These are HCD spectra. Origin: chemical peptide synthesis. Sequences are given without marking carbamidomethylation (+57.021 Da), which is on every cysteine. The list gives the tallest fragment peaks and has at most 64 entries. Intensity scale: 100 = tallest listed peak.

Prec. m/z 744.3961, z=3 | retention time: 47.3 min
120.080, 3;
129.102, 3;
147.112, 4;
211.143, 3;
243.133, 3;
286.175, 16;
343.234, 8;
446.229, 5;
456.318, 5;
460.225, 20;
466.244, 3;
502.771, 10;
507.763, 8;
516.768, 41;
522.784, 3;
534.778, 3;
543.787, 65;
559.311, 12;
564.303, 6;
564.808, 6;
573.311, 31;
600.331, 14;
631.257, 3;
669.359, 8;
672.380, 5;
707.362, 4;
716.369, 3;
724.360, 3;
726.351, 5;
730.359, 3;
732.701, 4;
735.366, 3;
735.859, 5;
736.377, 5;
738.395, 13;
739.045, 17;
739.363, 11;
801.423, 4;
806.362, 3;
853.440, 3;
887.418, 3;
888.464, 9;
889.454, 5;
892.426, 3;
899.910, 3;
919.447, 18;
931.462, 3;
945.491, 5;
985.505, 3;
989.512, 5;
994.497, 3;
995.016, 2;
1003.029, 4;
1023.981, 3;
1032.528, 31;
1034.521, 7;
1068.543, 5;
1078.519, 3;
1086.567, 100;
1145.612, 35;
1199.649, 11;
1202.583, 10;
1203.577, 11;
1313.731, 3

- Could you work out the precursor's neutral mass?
  The calculation (m/z − 1.00728) × 3 returns 2230.166 Da.

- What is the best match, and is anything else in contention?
  TPRGFSCLLLPTSETDLPVK
Match probability: 0.99

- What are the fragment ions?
  147.11 y1; 343.23 y3; 456.32 y4; 286.18 y5²⁺; 888.46 y8; 989.51 y9; 1086.57 y10; 543.79 y10²⁺; 1199.65 y11; 600.33 y11²⁺; 806.36 b7; 919.45 b8; 460.23 b8²⁺; 1032.53 b9; 516.77 b9²⁺; 1145.61 b10; 573.31 b10²⁺; 129.10 y1-H2O; 534.78 y10-H2O²⁺; 507.76 b9-H2O²⁺; 564.30 b10-H2O²⁺; 707.36 b13-NH3²⁺; 1034.52 b19-NH3²⁺; 738.40 prec-H2O³⁺; 211.14 int(LP); 631.26 int(PTSETD); 120.08 F immonium; 564.81 b10-H2O²⁺ 13C

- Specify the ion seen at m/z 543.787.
  m/z 543.787: y10²⁺, the last 10 residues (PTSETDLPVK), charge 2+.